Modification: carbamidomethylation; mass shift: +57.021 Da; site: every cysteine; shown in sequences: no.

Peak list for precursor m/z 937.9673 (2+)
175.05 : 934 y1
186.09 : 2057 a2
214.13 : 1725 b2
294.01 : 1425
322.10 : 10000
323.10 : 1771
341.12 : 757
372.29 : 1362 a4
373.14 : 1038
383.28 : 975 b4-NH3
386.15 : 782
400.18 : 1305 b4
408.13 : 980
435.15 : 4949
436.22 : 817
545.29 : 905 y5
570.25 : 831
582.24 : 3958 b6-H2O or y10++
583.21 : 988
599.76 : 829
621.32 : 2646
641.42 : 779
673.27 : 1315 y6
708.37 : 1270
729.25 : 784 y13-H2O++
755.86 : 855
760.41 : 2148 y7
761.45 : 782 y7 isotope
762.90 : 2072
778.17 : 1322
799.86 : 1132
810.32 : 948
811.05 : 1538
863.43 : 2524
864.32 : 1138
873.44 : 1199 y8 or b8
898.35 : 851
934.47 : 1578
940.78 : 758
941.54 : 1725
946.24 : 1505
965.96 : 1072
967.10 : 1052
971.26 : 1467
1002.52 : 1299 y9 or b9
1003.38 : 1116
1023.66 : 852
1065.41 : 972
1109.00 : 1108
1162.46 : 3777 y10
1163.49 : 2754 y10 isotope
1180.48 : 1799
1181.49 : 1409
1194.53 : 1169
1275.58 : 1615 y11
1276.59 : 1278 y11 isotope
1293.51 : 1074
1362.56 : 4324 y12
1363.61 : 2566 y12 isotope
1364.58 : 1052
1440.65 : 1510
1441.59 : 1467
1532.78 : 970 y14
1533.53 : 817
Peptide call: NVEGISICELSQGDVVR - 0.99
PTMs: only the fixed ones
Chemical formula: C77H131N23O29S
Matched intensity: 37%
Cleavages seen: 10 of 16
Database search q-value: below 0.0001
Protein: PhoH-like protein (Tery_2538, Q111T4)
Species: Trichodesmium erythraeum
Precursor neutral mass: 1873.920 Da
Order not fixed by the main ion series: N1-V2, C8-L10, G13-V16

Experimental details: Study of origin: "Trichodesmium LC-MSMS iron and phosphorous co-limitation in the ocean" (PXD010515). The sample was prepared from Trichodesmium erythraeum IMS101. Sample conditions: strain: IMS101. The digest was prepared with trypsin. Data were collected on Orbitrap Fusion. Fragment tolerance: 0.5 m/z.